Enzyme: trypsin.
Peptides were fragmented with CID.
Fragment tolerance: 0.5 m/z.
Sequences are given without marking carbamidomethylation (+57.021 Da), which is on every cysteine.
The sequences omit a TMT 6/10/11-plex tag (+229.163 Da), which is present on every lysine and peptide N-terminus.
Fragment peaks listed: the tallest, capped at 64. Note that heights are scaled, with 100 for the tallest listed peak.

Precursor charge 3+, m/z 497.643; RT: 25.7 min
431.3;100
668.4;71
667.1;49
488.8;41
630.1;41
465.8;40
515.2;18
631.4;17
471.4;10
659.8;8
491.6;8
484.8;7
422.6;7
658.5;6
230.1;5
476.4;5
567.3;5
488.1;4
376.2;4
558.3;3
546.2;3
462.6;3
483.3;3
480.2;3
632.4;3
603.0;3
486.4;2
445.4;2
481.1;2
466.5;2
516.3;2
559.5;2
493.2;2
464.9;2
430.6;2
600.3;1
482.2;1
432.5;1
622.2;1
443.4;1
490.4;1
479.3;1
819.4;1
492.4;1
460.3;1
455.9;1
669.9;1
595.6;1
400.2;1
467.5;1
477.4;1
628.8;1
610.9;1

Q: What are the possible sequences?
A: GIDDQKK
Confidence: 95%

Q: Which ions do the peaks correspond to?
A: y1 376.2, y3^2 431.3, y4^2 488.8, p-H2O^3 491.6, b3 515.2, b3+i 516.3, y5^2 546.2, b6^2 558.3, y6^2 603.0, b4 630.1

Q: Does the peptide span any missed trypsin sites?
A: The count is 1, after K6.

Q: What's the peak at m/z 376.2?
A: m/z 376.2 is identified as y1, representing the last residue (K), charge 1+.